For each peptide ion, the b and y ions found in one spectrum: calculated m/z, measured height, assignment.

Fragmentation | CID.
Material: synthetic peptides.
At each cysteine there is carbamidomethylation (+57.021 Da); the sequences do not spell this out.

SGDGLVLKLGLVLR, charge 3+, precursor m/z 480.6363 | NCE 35
145.061; 4.0 [b2]
175.119; 2.1 [y1]
194.139; 0.8 [y3^2+]
250.681; 3.6 [y4^2+]
260.088; 9.9 [b3]
279.192; 2.8 [y5^2+]
288.203; 11.1 [y2]
317.109; 3.8 [b4]
335.734; 4.3 [y6^2+]
385.724; 8.6 [b8^2+]
387.271; 24.3 [y3]
399.782; 21.0 [y7^2+]
430.193; 26.2 [b5]
442.266; 16.6 [b9^2+]
470.777; 12.9 [b10^2+]
500.355; 15.6 [y4]
505.858; 79.2 [y9^2+]
527.319; 9.9 [b11^2+]
529.262; 13.8 [b6]
557.377; 31.4 [y5]
562.400; 22.5 [y10^2+]
576.853; 6.0 [b12^2+]
590.911; 40.1 [y11^2+]
633.395; 2.4 [b13^2+]
642.346; 7.9 [b7]
648.424; 100.0 [y12^2+]
670.461; 14.5 [y6]
676.935; 26.8 [y13^2+]
770.441; 7.6 [b8]
798.556; 1.2 [y7]
883.525; 2.6 [b9]
911.640; 0.5 [y8]
940.546; 2.9 [b10]
1010.708; 0.1 [y9]
1053.630; 1.0 [b11]

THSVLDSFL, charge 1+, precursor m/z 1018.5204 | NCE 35
326.146; 3.5 [b3]
366.202; 0.3 [y3]
425.214; 6.4 [b4]
481.229; 1.0 [y4]
538.298; 15.8 [b5]
594.313; 1.8 [y5]
653.325; 32.2 [b6]
693.382; 3.4 [y6]
740.357; 27.3 [b7]
780.414; 5.6 [y7]
887.426; 100.0 [b8]
917.473; 2.4 [y8]

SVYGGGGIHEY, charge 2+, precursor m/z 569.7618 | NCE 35
182.081; 5.9 [y1]
187.108; 7.2 [b2]
309.648; 0.1 [y5^2+]
311.124; 1.3 [y2]
338.158; 0.1 [y6^2+]
350.171; 5.1 [b3]
366.669; 0.1 [y7^2+]
395.180; 0.2 [y8^2+]
407.193; 3.7 [b4]
414.704; 1.2 [b9^2+]
448.183; 13.4 [y3]
464.214; 1.6 [b5]
476.712; 100.0 [y9^2+]
479.225; 34.7 [b10^2+]
521.235; 1.1 [b6]
526.246; 0.9 [y10^2+]
561.267; 9.8 [y4]
578.257; 0.2 [b7]
618.288; 3.4 [y5]
675.310; 5.0 [y6]
691.341; 5.1 [b8]
732.331; 12.8 [y7]
789.353; 26.1 [y8]
828.400; 3.3 [b9]
952.416; 47.5 [y9]
957.442; 23.0 [b10]
1051.484; 0.1 [y10]

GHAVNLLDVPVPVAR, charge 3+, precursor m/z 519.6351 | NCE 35
173.116; 0.1 [y3^2+]
175.119; 0.2 [y1]
183.100; 0.2 [b4^2+]
195.088; 0.1 [b2]
221.642; 2.3 [y4^2+]
240.122; 0.1 [b5^2+]
246.156; 0.4 [y2]
266.125; 0.1 [b3]
271.176; 0.1 [y5^2+]
296.664; 0.5 [b6^2+]
319.703; 33.0 [y6^2+]
345.224; 1.1 [y3]
353.206; 9.3 [b7^2+]
365.193; 0.3 [b4]
369.237; 5.7 [y7^2+]
410.719; 16.1 [b8^2+]
426.751; 1.8 [y8^2+]
442.277; 19.3 [y4]
460.253; 68.9 [b9^2+]
479.236; 0.4 [b5]
483.293; 0.7 [y9^2+]
508.780; 2.7 [b10^2+]
541.346; 2.9 [y5]
558.314; 5.1 [b11^2+]
592.320; 5.7 [b6]
606.840; 0.3 [b12^2+]
638.398; 100.0 [y6]
646.390; 0.2 [y12^2+]
656.375; 0.3 [b13^2+]
681.909; 0.2 [y13^2+]
691.893; 0.6 [b14^2+]
705.404; 4.5 [b7]
737.467; 1.9 [y7]
750.438; 0.1 [y14^2+]
820.431; 22.9 [b8]
852.494; 9.2 [y8]
919.500; 20.9 [b9]
965.578; 0.1 [y9]
1016.552; 0.1 [b10]
1115.621; 0.4 [b11]

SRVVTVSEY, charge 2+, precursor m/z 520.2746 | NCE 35
182.081; 38.1 [y1]
244.140; 1.7 [b2]
311.124; 8.1 [y2]
343.209; 2.3 [b3]
365.216; 0.6 [b7^2+]
398.156; 53.9 [y3]
429.738; 25.7 [b8^2+]
442.277; 36.2 [b4]
476.759; 0.5 [y8^2+]
497.224; 16.7 [y4]
543.325; 12.0 [b5]
598.272; 26.3 [y5]
642.393; 83.7 [b6]
697.340; 2.1 [y6]
729.425; 28.1 [b7]
796.409; 2.6 [y7]
858.468; 100.0 [b8]

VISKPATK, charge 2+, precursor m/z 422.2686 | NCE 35
147.113; 2.2 [y1]
208.629; 0.2 [y4^2+]
213.160; 14.5 [b2]
248.160; 1.5 [y2]
263.173; 0.2 [b5^2+]
300.192; 2.5 [b3]
316.192; 12.7 [y6^2+]
319.198; 0.2 [y3]
349.216; 0.4 [b7^2+]
372.734; 19.1 [y7^2+]
416.250; 12.5 [y4]
428.287; 0.4 [b4]
525.340; 0.2 [b5]
544.345; 3.3 [y5]
596.377; 2.1 [b6]
631.377; 100.0 [y6]
697.424; 4.4 [b7]
744.461; 4.4 [y7]

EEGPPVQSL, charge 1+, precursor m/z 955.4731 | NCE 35
316.114; 0.1 [b3]
347.193; 3.2 [y3]
413.167; 0.7 [b4]
446.261; 4.0 [y4]
510.219; 0.5 [b5]
543.314; 6.5 [y5]
609.288; 35.8 [b6]
640.366; 88.6 [y6]
697.388; 100.0 [y7]
737.346; 73.4 [b7]
824.378; 33.7 [b8]
826.430; 1.5 [y8]

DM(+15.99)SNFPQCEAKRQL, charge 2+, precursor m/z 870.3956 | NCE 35
260.160; 0.3 [y2]
263.070; 0.8 [b2]
350.102; 0.8 [b3]
416.262; 9.0 [y3]
464.145; 2.2 [b4]
516.766; 1.4 [y8^2+]
544.357; 6.3 [y4]
565.293; 4.4 [y9^2+]
611.213; 10.8 [b5]
615.394; 6.4 [y5]
638.827; 8.6 [y10^2+]
662.768; 2.2 [b11^2+]
695.848; 3.6 [y11^2+]
708.266; 0.8 [b6]
739.364; 33.7 [y12^2+]
740.819; 8.2 [b12^2+]
744.436; 4.6 [y6]
804.848; 18.7 [b13^2+]
812.882; 100.0 [y13^2+]
836.324; 2.5 [b7]

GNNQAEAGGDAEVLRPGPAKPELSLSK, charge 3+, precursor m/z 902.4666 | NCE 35
274.176; 1.9 [y5^2+]
286.115; 7.7 [b3]
338.697; 1.9 [y6^2+]
347.229; 4.1 [y3]
387.224; 3.2 [y7^2+]
414.173; 15.1 [b4]
434.261; 22.4 [y4]
451.271; 50.6 [y8^2+]
485.210; 27.8 [b5]
535.316; 13.3 [y10^2+]
547.345; 16.4 [y5]
612.353; 47.2 [y12^2+]
614.253; 33.5 [b6]
676.388; 9.4 [y6]
685.290; 31.1 [b7]
690.404; 62.8 [y13^2+]
741.850; 23.1 [b15^2+]
742.311; 33.7 [b8]
746.946; 67.4 [y14^2+]
773.440; 71.8 [y7]
790.377; 14.9 [b16^2+]
796.480; 100.0 [y15^2+]
799.333; 17.2 [b9]
861.001; 56.2 [y16^2+]
867.414; 9.0 [b18^2+]
896.520; 22.3 [y17^2+]
901.535; 1.4 [y8]
902.932; 0.6 [b19^2+]
914.360; 10.6 [b10]
954.033; 50.0 [y18^2+]
966.980; 15.8 [b20^2+]
1069.625; 14.1 [y10]
1080.027; 10.5 [b22^2+]
1114.440; 15.5 [b12]
1126.647; 6.2 [y11]
1136.569; 5.4 [b23^2+]
1180.085; 12.9 [b24^2+]
1213.508; 10.7 [b13]
1223.699; 85.0 [y12]
1324.686; 1.1 [y26^2+]
1326.592; 8.8 [b14]
1379.801; 3.1 [y13]
1482.693; 24.3 [b15]
1591.953; 1.1 [y15]
1636.767; 1.2 [b17]
1792.033; 3.5 [y17]

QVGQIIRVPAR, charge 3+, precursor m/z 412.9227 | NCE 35
172.108; 2.5 [y3^2+]
175.119; 5.0 [y1]
228.134; 5.1 [b2]
246.156; 1.6 [y2]
285.156; 8.3 [b3]
299.693; 27.0 [y5^2+]
343.209; 36.2 [y3]
356.235; 58.5 [y6^2+]
398.245; 1.3 [b7^2+]
412.777; 21.3 [y7^2+]
413.214; 21.3 [b4]
442.277; 11.3 [y4]
476.806; 6.4 [y8^2+]
505.317; 100.0 [y9^2+]
526.298; 0.9 [b5]
531.825; 1.0 [b10^2+]
554.851; 1.6 [y10^2+]
598.378; 0.5 [y5]
639.382; 0.1 [b6]

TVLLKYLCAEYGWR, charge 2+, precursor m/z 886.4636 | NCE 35
314.207; 15.8 [b3]
361.198; 2.0 [y2]
416.271; 0.2 [b7^2+]
418.220; 7.0 [y3]
427.292; 9.8 [b4]
471.200; 0.1 [y7^2+]
496.286; 0.8 [b8^2+]
527.742; 0.3 [y8^2+]
555.386; 4.4 [b5]
581.283; 21.8 [y4]
596.326; 0.5 [b10^2+]
609.274; 0.8 [y9^2+]
673.322; 21.2 [y10^2+]
706.368; 0.3 [b12^2+]
710.326; 10.4 [y5]
718.450; 20.8 [b6]
729.864; 16.8 [y11^2+]
781.363; 16.9 [y6]
786.406; 25.9 [y12^2+]
799.408; 0.6 [b13^2+]
831.534; 18.9 [b7]
835.940; 1.3 [y13^2+]
941.393; 48.3 [y7]
991.565; 7.0 [b8]
1054.477; 49.4 [y8]
1062.602; 4.1 [b9]
1191.644; 8.7 [b10]
1217.541; 100.0 [y9]
1345.636; 23.9 [y10]
1354.708; 4.0 [b11]
1411.729; 2.7 [b12]
1458.720; 5.4 [y11]
1571.804; 1.4 [y12]
1597.808; 3.6 [b13]

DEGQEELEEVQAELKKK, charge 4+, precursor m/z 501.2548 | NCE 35
147.113; 1.4 [y1]
202.155; 1.1 [y3^2+]
215.815; 1.2 [y5^3+]
245.077; 19.0 [b2]
275.208; 2.2 [y2]
282.180; 1.2 [y7^3+]
302.098; 2.0 [b3]
315.203; 5.7 [y8^3+]
323.218; 0.7 [y5^2+]
358.217; 6.7 [y9^3+]
358.737; 6.7 [y6^2+]
401.231; 22.9 [y10^3+]
403.303; 1.2 [y3]
422.766; 19.1 [y7^2+]
430.157; 10.4 [b4]
438.926; 47.9 [y11^3+]
472.300; 76.5 [y8^2+]
481.940; 21.9 [y12^3+]
516.387; 2.4 [y4]
536.822; 62.0 [y9^2+]
559.199; 22.3 [b5]
567.640; 7.4 [y14^3+]
586.648; 82.9 [y15^3+]
601.343; 97.4 [y10^2+]
619.302; 6.0 [b16^3+]
645.429; 4.3 [y5]
657.885; 100.0 [y11^2+]
688.242; 57.8 [b6]
716.466; 1.6 [y6]
722.406; 14.0 [y12^2+]
786.928; 14.9 [y13^2+]
801.326; 14.9 [b7]
844.525; 0.5 [y7]
864.402; 0.3 [b15^2+]
879.468; 0.7 [y15^2+]
928.450; 0.3 [b16^2+]
930.369; 2.4 [b8]
943.594; 0.3 [y8]
1059.411; 1.6 [b9]
1158.480; 0.1 [b10]